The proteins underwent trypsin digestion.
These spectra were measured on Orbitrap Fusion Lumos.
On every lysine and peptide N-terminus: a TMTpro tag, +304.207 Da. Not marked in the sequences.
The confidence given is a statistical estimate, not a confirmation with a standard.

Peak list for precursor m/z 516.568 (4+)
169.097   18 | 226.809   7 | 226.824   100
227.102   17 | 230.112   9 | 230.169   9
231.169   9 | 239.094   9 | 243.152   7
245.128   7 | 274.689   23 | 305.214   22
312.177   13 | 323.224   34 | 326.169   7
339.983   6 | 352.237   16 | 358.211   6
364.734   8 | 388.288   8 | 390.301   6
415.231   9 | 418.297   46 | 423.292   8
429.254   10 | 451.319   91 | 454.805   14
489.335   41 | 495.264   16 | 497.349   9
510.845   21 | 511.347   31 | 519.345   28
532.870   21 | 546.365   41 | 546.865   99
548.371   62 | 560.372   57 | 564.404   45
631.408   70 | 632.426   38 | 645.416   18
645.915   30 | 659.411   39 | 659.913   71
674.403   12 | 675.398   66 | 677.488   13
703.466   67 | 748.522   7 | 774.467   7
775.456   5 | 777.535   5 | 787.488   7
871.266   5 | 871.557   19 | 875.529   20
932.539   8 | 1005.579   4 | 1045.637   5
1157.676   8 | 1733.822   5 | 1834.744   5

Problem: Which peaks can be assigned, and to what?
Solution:
mz,ion
274.689,y2^2
305.214,tag ion
358.211,int(PFL)
390.301,a1
415.231,int(PFLG)
418.297,b1
451.319,y1
489.335,b2
548.371,y2
560.372,b3
631.408,b4
875.529,b6
1045.637,b8

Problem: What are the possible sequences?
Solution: LAAAPFLGLTQQPK (very strong)
Looks chimeric with: LTIAPALLK, charge 3, m/z 516.68; its peaks: b2 519.345, y2 564.404, b3 632.426, y3 677.488, b4 703.466, y4 748.522, b6 871.557